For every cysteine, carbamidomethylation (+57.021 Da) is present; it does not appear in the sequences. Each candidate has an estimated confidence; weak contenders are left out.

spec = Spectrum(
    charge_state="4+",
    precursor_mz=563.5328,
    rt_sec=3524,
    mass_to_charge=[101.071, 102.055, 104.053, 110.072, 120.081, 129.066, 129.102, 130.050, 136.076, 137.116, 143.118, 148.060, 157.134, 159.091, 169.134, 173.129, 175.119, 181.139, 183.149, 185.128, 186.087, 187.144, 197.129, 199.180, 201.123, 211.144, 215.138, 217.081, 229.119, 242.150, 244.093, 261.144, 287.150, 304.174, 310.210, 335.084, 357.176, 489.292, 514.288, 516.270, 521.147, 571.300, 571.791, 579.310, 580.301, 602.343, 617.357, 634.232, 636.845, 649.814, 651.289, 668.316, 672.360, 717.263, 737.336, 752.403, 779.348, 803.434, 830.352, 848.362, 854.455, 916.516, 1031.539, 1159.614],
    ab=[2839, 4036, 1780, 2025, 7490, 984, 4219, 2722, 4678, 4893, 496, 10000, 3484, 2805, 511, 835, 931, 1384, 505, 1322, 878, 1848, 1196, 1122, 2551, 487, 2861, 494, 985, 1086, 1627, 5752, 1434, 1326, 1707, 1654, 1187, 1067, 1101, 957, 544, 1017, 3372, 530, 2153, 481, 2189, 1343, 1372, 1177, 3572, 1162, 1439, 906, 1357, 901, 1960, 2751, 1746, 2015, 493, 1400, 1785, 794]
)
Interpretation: FRMTDQEAIQDLWQWRK
How sure: high, 99%
Modified residues: none
Elemental formula: C101H151N29O28S
Error: +0.7 ppm
Explained intensity: 43%
Cleavages seen: 11 of 16
Protein match: Nucleophosmin (NPM1, P06748)
Position in protein: 276-292
Organism: Homo sapiens
Measured neutral mass: 2250.102 Da
Stretches of unproven order: F1-R2, M3-D5, W15-K17
What each peak is: 120.081: imm F, 129.102: y1-H2O, 102.055: imm E, 651.289: b5, 571.791: y8-NH3^2+, 101.071: imm Q, 159.091: imm W, 803.434: y5, 617.357: y4, 580.301: y8^2+, 779.348: b6, 1031.539: y7, 104.053: imm M, 672.360: y10^2+, 287.150: b2-NH3, 916.516: y6, 636.845: y9^2+, 304.174: b2, 357.176: int. IQD, 668.316: b11^2+, 489.292: y3, 571.300: y8-H2O^2+, 516.270: y7^2+, 1159.614: y8

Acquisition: Source organism: Homo sapiens. The study combines limited proteolysis with SILAC to find proteins whose conformation differs between the non-tumorigenic breast epithelial cell line MCF-10A and the breast cancer cell line MCF-7. Lysates from the two labelled cell lines were mixed and digested either with proteinase K then trypsin, or with trypsin alone. MCF-7 versus MCF-7 mixes served as a null control. Conditions of this sample: strain: MCF-7; material: cell lysate; method: SILAC, Q Exactive; silac pair: MCF-7 vs MCF-7 control. Fragmentation used: HCD.